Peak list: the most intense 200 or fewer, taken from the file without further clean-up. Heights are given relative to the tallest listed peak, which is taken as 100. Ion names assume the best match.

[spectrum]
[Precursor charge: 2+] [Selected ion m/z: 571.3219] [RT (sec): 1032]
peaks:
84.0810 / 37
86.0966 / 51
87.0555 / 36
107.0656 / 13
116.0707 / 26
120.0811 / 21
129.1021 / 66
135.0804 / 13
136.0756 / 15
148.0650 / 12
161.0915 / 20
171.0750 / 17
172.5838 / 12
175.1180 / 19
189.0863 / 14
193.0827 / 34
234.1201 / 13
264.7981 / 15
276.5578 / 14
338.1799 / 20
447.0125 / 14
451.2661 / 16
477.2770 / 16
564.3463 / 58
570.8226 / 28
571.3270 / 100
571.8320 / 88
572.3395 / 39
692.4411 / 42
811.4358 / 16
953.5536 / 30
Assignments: {"175.1180": "y1", "338.1799": "y2", "451.2661": "y3", "564.3463": "y4", "692.4411": "y5", "953.5536": "y7", "477.2770": "y7^2", "189.0863": "b2", "171.0750": "b2-18", "161.0915": "a2", "84.0810": "K-17 immonium", "86.0966": "L/I immonium", "87.0555": "N immonium", "120.0811": "F immonium", "136.0756": "Y immonium"}
Peptide call: STNFKLIYR
Probability: 0.99
Modifications: none
Bond coverage: 6 of 8
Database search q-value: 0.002
Source protein: DCN1-like protein 4 (DCUN1D4, Q92564)
Protein's organism: Homo sapiens
Observed mass: 1140.629 Da
Residues the ladder does not order: S1-T2, N3-F4

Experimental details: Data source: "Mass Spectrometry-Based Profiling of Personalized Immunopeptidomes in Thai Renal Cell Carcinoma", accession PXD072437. This one is from Homo sapiens. Conditions of this sample: material: kidney tumour tissue; clinical group: renal cell carcinoma; extract: HLA class I immunopeptides (W6/32 immunoprecipitation); fraction: 3. Peptides analyzed as is, no protease digest. Mass spectrometer used: Q Exactive HF.